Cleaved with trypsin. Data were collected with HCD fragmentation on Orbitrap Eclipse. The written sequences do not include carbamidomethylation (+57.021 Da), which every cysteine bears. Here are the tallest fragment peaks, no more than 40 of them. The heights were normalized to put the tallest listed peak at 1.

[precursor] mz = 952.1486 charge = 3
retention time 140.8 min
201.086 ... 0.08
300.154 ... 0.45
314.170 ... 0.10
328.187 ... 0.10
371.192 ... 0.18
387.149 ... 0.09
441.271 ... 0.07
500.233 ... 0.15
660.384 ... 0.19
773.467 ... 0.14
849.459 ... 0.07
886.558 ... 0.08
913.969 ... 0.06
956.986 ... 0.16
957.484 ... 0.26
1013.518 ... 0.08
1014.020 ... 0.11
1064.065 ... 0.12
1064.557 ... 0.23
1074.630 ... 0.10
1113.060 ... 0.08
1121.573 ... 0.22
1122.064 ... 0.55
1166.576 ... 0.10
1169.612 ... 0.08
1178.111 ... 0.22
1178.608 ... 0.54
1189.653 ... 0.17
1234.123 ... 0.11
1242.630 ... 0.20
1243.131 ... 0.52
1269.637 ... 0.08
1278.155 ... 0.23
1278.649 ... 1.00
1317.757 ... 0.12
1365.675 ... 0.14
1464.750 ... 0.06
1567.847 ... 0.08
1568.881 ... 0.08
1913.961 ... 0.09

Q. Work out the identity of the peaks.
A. 201.086 int(AE), 300.154 b3, 314.170 int(IAE), 371.192 b4, 500.233 b5, 660.384 y5, 773.467 y6, 886.558 y7, 956.986 y16²⁺, 957.484 y16²⁺ 13C, 1013.518 y17²⁺, 1014.020 y17²⁺ 13C, 1064.065 y18²⁺, 1064.557 y18²⁺ 13C, 1074.630 y9, 1113.060 y19-NH3²⁺, 1121.573 y19²⁺, 1178.111 y20²⁺, 1178.608 y20²⁺ 13C, 1189.653 y10, 1234.123 y21-NH3²⁺, 1242.630 y21²⁺, 1243.131 y21²⁺ 13C, 1269.637 y22-NH3²⁺, 1278.155 y22²⁺, 1317.757 y11, 1567.847 y13

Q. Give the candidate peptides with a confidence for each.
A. {"DAIAELDTLSEESYKDSTLIMQLLR": "99%"}